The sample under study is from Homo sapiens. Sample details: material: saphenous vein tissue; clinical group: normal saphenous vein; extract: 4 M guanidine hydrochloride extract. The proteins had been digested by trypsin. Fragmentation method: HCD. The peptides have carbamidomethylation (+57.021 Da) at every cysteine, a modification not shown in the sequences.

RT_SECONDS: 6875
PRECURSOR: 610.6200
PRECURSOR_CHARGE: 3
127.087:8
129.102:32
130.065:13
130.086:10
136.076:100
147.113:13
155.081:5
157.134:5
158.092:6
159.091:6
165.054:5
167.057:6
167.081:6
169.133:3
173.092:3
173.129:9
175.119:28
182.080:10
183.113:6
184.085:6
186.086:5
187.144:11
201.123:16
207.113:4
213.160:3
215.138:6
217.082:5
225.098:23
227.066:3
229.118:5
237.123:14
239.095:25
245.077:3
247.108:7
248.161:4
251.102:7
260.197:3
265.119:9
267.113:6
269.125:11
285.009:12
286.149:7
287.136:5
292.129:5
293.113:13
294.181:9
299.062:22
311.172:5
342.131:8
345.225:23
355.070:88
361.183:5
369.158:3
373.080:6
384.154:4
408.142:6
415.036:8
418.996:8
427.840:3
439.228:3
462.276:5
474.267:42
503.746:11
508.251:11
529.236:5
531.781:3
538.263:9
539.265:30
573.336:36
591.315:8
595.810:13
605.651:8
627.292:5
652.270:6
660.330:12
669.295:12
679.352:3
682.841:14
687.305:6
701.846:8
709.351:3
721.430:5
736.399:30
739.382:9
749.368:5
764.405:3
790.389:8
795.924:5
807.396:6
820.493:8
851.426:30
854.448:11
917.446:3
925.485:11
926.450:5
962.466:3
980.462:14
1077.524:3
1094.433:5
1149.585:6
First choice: (carb)-NKDQGTYEDYVEGLR
Probability: 90%
Also possible: none found
PTMs: carbamylation on the N-terminus
Precursor mass error: +8.4 ppm
Bonds covered: 10 of 14
From protein: Myosin light polypeptide 6 (MYL6, P60660)
Protein's organism: Homo sapiens
Order not fixed by the main ion series: N1-K2, D3-Q4, G5-T6, G13-L14
Fragment ions: immonium Y at 136.076 | y4 at 474.267 | y5 at 573.336 | y7 at 851.426 | y6 at 736.399 | y1 at 175.119 | y3 at 345.225 | y8 at 980.462 | b6-H2O at 669.295 | b2-NH3 at 269.125 | b4^2 at 265.119 | b2 at 286.149 | int YED at 408.142 | b6 at 687.305 | y1-NH3 at 158.092 | b4 at 529.236 | int QGT at 287.136 | b9 at 1094.433 | b3-NH3 at 384.154 | y8-H2O at 962.466